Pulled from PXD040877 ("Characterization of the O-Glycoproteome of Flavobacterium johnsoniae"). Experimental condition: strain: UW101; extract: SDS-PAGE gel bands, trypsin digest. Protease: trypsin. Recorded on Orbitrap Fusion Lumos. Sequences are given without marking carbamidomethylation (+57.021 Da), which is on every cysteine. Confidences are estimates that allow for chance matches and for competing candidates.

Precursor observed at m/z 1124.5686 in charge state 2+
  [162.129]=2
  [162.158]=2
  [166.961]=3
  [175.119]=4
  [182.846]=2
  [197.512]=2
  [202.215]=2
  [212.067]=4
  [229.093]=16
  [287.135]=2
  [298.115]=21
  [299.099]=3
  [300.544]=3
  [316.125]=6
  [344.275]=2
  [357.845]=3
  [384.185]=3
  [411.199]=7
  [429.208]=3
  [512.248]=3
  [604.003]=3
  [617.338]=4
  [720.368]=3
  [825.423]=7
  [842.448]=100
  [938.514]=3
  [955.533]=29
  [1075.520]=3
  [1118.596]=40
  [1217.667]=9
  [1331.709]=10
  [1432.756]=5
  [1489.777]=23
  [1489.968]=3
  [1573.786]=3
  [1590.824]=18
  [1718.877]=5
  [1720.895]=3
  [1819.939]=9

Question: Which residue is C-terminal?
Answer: Arginine, i.e. R.

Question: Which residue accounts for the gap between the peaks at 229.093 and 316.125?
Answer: The residue matching the gap of 87.032 is serine (S), residue mass 87.032.

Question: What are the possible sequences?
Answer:
1. NNSITQTGTNVYLPQNSQLR, probability 99%

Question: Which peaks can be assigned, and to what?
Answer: 175.119 y1 | 212.067 b2-NH3 | 229.093 b2 | 287.135 internal QTG | 298.115 b3-H2O | 299.099 b3-NH3 | 316.125 b3 | 411.199 b4-H2O | 429.208 b4 | 512.248 b5-H2O | 617.338 y5 | 825.423 y7-NH3 | 842.448 y7 | 938.514 y8-NH3 | 955.533 y8 | 1118.596 y9 | 1217.667 y10 | 1331.709 y11 | 1432.756 y12 | 1489.777 y13 | 1573.786 y14-NH3 | 1590.824 y14 | 1718.877 y15 | 1819.939 y16

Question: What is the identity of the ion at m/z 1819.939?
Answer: At m/z 1819.939: y16, corresponding to the last 16 residues (TQTGTNVYLPQNSQLR), charge 1+.

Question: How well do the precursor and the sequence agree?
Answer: By calculation the m/z is 1124.5695, which means an error of -0.8 ppm.

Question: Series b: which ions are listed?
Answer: b2, b3 and b4.

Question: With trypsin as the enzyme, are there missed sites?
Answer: Count: 0.